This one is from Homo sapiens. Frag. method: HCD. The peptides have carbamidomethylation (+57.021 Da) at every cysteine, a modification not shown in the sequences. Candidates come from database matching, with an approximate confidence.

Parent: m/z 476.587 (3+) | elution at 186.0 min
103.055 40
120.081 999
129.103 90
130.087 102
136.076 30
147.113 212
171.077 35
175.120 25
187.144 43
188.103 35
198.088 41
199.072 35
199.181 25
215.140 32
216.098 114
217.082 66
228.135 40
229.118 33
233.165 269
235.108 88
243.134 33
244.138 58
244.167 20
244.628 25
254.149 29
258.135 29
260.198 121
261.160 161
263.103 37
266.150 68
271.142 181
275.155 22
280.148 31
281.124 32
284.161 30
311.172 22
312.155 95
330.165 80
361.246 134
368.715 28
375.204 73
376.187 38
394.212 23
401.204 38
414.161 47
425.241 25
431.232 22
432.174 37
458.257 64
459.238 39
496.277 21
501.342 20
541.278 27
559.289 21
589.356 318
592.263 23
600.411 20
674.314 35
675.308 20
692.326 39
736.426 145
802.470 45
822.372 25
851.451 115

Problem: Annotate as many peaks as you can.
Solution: 147.113 is y1, 260.198 is y2, 361.246 is y3, 589.356 is y5, 736.426 is y6, 368.715 is y6^2+, 851.451 is y7, 261.160 is b2, 375.204 is b3, 692.326 is b6, 129.103 is y1-18, 130.087 is y1-17, 458.257 is y4-18, 559.289 is b5-18, 674.314 is b6-18, 822.372 is b7-17, 233.165 is a2, 187.144 is int(TI-28), 188.103 is int(NT-28), 198.088 is int(NT-18), 199.072 is int(TD-18), 215.140 is int(TI), 216.098 is int(NT), 217.082 is int(TD), 228.135 is int(LN), 229.118 is int(LD), 235.108 is int(DF-28), 263.103 is int(DF), 312.155 is int(LDT-18), 330.165 is int(LDT), 376.187 is int(DFL), 432.174 is int(NTTD), 120.081 is imm F

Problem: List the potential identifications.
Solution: FLNTTDFLDTIK
How sure: secure, 99%
Next best: -

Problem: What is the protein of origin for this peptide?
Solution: Isocitrate dehydrogenase [NADP], mitochondrial (IDH2, P48735), residues 431 to 442.

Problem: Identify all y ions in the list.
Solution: y1, y2, y3, y5, y6 and y7.